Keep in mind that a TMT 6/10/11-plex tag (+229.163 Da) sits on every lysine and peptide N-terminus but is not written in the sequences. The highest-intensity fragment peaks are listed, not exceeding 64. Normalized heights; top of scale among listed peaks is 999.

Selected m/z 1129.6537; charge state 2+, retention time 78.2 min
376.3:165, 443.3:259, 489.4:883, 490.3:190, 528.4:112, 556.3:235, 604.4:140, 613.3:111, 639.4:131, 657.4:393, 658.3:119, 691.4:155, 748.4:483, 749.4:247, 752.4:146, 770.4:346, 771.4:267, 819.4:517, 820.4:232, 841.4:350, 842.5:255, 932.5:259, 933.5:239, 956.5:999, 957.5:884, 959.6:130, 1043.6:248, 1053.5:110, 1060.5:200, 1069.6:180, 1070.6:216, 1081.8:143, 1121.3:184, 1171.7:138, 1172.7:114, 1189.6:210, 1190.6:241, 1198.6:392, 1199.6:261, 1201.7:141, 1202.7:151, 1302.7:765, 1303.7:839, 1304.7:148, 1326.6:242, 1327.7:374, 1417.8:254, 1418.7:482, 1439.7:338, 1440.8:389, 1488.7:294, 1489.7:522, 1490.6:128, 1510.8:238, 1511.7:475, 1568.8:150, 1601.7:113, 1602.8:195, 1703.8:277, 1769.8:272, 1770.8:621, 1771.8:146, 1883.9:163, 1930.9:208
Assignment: VNLTLADLEQLAGSDLK
Probability correct: 0.99
Modified residues: only the fixed ones | Formula: C94[13C]8H174N22[15N]2O32 | Mass error: -0.3 ppm | Matched intensity: 56% | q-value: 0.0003
Interpreted peaks: 376.3 is y1 | 443.3 is b2 | 489.4 is y2 | 490.3 is y2 M+1 | 528.4 is a3 | 556.3 is b3 | 604.4 is y3 | 639.4 is b4-H2O | 657.4 is b4 | 658.3 is b4 M+1 | 691.4 is y4 | 748.4 is y5 | 749.4 is y5 M+1 | 752.4 is b5-H2O | 770.4 is b5 | 819.4 is y6 | 820.4 is y6 M+1 | 841.4 is b6 | 932.5 is y7 | 956.5 is b7 | 1043.6 is y8-NH3 | 1060.5 is y8 | 1069.6 is b8 | 1171.7 is y9-H2O | 1172.7 is y9-H2O M+1 | 1189.6 is y9 | 1198.6 is b9 | 1199.6 is b9 M+1 | 1302.7 is y10 | 1326.6 is b10 | 1417.8 is y11 | 1439.7 is b11 | 1488.7 is y12 | 1510.8 is b12 | 1601.7 is y13 | 1769.8 is b15

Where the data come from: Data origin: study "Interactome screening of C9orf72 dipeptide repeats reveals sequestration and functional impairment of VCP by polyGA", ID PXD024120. Sampled organism(s): Homo sapiens. Digested with trypsin. Fragment spectra were generated by CID and measured on Orbitrap Fusion Lumos. Low-resolution MS/MS; allow 0.5 m/z on fragment masses.